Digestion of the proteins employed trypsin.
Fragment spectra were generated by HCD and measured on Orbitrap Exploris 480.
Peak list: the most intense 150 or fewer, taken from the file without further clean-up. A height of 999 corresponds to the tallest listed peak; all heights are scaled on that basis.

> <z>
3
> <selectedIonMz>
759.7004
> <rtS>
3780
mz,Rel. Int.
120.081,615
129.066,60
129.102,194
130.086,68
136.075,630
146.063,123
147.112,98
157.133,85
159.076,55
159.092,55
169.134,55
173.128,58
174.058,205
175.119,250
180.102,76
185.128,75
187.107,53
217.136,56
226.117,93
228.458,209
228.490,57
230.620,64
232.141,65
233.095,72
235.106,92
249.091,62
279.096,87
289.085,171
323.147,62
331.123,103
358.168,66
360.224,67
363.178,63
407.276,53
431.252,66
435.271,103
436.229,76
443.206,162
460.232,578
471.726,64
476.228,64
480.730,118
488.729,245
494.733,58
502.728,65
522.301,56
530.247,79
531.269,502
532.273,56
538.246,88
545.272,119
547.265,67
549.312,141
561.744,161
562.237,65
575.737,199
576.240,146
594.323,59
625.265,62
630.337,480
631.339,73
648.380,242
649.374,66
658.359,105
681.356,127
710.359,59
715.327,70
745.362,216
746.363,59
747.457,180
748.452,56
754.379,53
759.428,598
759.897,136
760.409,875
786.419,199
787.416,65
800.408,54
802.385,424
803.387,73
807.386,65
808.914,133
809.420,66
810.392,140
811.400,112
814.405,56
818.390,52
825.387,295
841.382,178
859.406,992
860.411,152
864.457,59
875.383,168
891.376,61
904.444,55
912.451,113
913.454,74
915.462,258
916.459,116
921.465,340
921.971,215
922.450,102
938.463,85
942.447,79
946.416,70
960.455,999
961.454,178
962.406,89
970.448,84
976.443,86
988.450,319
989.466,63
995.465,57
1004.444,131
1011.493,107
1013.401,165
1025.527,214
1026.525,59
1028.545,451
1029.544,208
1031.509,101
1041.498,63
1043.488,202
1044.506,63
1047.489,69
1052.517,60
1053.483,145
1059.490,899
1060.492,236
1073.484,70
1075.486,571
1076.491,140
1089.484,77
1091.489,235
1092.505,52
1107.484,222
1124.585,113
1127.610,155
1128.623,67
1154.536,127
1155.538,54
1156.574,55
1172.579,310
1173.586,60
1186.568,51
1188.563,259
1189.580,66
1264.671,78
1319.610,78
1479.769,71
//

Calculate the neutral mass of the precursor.
First m/z − 1.00728, then × 3: 2276.079 Da.

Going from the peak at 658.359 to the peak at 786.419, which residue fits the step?
The match is glutamine (Q): gap 128.060, residue mass 128.059.

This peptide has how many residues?
The peptide has 18 residues.

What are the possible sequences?
[+42.0106]-MDFPQHSQHVLEQLNQQR
Confidence: 99%

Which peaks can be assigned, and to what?
120.081,F immonium
146.063,a1+
174.058,b1+
175.119,y1+
289.085,b2+
363.178,internal-PQH
545.272,y4+
575.737,b9++
576.240,b9++ isotope
625.265,b10++
658.359,y5+
715.327,internal-PQHSQH
786.419,y6+
787.416,y6+ isotope
800.408,y13-NH3++
808.914,y13++
809.420,y13++ isotope
912.451,y15-H2O++
915.462,y7+
916.459,y7+ isotope
921.465,y15++
921.971,y15++ isotope
1013.401,b8+
1028.545,y8+
1029.544,y8+ isotope
1043.488,b17-NH3++
1052.517,y17++
1127.610,y9+
1128.623,y9+ isotope
1264.671,y10+
1479.769,y12+
Likely also present: GAHGIIVVYDVTDQESYANVK (3+), giving b2+ 129.066, y1+ 147.112, b4+ 323.147, y3+ 360.224, b5+ 436.229, b6+ 549.312, y5+ 594.323, b7+ 648.380, y6+ 681.356, y7+ 810.392, y9+ 1053.483, y10+ 1154.536